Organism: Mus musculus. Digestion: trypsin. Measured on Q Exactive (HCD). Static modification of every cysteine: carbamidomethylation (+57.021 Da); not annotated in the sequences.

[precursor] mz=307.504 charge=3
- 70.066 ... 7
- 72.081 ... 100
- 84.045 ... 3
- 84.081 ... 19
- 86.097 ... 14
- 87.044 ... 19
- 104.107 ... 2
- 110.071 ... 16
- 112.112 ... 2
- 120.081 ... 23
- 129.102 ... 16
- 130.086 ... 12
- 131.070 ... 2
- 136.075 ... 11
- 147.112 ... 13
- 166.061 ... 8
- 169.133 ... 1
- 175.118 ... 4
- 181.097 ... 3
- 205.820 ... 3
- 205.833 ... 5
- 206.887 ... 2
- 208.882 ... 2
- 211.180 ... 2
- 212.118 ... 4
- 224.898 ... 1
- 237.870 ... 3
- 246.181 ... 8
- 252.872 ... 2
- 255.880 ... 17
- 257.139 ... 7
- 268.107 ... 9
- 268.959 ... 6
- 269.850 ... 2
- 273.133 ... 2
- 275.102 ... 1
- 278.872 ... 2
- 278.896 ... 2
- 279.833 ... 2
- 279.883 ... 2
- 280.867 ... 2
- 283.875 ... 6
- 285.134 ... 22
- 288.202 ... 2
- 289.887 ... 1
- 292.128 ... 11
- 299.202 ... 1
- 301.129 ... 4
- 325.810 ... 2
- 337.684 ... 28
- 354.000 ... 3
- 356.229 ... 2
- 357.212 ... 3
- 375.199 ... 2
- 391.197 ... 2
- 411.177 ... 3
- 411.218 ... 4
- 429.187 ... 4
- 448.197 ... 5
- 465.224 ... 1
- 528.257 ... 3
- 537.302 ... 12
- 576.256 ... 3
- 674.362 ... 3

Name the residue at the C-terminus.
Lysine (K)

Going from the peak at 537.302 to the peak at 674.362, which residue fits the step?
The residue mass of histidine (H) is 137.059, which matches the gap of 137.060.

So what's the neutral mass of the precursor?
919.490 Da [(m/z − 1.00728) × 3].

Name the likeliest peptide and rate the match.
VFHYQVK (near certain, 99%)

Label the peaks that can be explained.
immonium V = 72.081; immonium Q-NH3 = 84.045; immonium K-NH3 = 84.081; immonium H = 110.071; immonium F = 120.081; y1-H2O = 129.102; y1-NH3 = 130.086; immonium Y = 136.075; y1 = 147.112; y2 = 246.181; internal FH-CO = 257.139; internal HY-CO = 273.133; internal FH = 285.134; internal YQ = 292.128; internal HY = 301.129; y5 2+ = 337.684; y3-H2O = 356.229; y3-NH3 = 357.212; internal YQV = 391.197; y6 2+ = 411.218; internal HYQ = 429.187; internal FHY = 448.197; internal HYQV = 528.257; y4 = 537.302; internal FHYQ = 576.256; y5 = 674.362

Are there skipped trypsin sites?
None were missed.

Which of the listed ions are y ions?
y1, y2, y4, y5 and y6.

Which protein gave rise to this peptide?
Lipoprotein lipase (Lpl, P11152), residues 340 to 346.

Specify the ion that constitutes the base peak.
The peak at m/z 72.081 is immonium V: the immonium ion of valine.